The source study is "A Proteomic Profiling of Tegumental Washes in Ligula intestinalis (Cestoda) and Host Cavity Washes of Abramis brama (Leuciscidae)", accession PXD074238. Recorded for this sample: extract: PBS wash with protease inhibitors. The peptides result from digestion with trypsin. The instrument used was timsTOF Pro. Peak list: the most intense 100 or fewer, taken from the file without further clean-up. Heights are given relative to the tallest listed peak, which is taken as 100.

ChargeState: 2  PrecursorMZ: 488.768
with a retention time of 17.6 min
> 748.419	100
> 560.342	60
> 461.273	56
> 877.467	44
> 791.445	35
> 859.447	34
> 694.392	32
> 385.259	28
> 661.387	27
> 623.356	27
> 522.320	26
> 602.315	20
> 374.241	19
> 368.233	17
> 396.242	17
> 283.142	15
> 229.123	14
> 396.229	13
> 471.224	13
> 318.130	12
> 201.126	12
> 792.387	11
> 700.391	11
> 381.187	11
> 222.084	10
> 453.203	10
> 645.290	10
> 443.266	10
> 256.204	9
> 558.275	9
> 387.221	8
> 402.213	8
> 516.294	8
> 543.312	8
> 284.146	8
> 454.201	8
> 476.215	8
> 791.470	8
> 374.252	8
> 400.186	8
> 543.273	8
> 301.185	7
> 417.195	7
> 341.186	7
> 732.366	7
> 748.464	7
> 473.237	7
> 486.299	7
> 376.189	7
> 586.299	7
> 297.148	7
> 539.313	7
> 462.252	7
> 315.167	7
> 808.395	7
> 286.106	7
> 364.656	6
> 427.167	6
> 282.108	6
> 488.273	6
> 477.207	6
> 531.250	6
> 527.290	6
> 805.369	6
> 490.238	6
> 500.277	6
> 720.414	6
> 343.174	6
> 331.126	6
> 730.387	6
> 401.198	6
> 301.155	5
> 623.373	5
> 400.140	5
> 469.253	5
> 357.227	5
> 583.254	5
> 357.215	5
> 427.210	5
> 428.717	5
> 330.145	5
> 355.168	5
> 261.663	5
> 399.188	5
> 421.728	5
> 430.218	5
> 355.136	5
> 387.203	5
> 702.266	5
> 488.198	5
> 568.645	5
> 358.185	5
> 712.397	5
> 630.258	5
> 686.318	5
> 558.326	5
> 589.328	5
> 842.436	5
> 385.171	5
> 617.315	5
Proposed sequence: VESTVSNIK, 0.99
PTMs: none
Calculated monoisotopic mass: 975.5237 Da
Intensity explained: 37%
Neutral mass: 975.521 Da
Interpreted peaks: 374.241 is y3, 461.273 is y4, 560.342 is y5, 661.387 is y6, 748.419 is y7, 877.467 is y8, 229.123 is b2, 417.195 is b4, 357.215 is y3-NH3, 443.266 is y4-H2O, 543.312 is y5-NH3, 859.447 is y8-H2O, 399.188 is b4-H2O, 201.126 is a2, 315.167 is SNI internal, 318.130 is EST internal